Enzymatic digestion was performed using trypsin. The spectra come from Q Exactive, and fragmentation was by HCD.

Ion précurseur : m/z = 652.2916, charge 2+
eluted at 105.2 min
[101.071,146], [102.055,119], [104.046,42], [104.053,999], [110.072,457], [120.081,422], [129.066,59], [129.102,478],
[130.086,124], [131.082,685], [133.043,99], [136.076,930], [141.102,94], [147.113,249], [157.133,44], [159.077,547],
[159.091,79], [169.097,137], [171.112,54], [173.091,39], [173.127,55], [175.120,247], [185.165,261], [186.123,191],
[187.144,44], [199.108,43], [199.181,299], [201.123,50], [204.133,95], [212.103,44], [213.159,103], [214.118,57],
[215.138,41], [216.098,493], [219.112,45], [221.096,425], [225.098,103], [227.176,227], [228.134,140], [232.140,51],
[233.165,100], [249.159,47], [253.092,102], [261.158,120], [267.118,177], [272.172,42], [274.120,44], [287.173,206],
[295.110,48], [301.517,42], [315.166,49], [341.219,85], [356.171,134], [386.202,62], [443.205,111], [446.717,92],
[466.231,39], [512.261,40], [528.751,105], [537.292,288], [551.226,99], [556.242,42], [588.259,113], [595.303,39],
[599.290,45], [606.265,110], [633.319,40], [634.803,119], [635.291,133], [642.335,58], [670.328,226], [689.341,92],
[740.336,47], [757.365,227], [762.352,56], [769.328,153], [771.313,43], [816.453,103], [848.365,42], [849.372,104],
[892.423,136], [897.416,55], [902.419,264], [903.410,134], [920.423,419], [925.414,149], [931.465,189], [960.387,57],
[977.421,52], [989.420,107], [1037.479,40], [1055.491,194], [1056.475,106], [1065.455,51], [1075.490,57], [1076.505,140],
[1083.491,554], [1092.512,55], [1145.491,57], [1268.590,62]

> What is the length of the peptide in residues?
It contains 12 residues.

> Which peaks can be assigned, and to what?
imm(M) 104.053
imm(Y) 136.076
a2 131.082
b10 1083.491
b2 159.077
b3 216.098
imm(H) 110.072
y2 221.096
imm(F) 120.081
b9 920.423
b9-H2O 902.419
b8 757.365
b7 670.328
a4 287.173
a10 1055.491
int(YM-CO) 267.118
int(AG-CO) 101.071
int(AGV) 228.134
int(AFH) 356.171
int(AFHS) 443.205
y8 989.420
int(HS) 225.098
int(HSYY) 551.226
b5 386.202
int(AG) 129.066
a7 642.335
int(VA) 171.112
b4 315.166
int(YM) 295.110
int(AF) 219.112
y6 771.313

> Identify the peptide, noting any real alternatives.
SAGVAFHSYYMA
Match confidence: 99%

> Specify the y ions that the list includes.
y2, y6 and y8.

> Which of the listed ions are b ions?
b2, b3, b4, b5, b7, b8, b9 and b10.

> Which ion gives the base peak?
The peak at m/z 104.053 is the ion imm(M), which here means the immonium ion of methionine.

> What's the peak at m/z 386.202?
m/z 386.202 represents b5, namely the first 5 residues (SAGVA), charge 1+.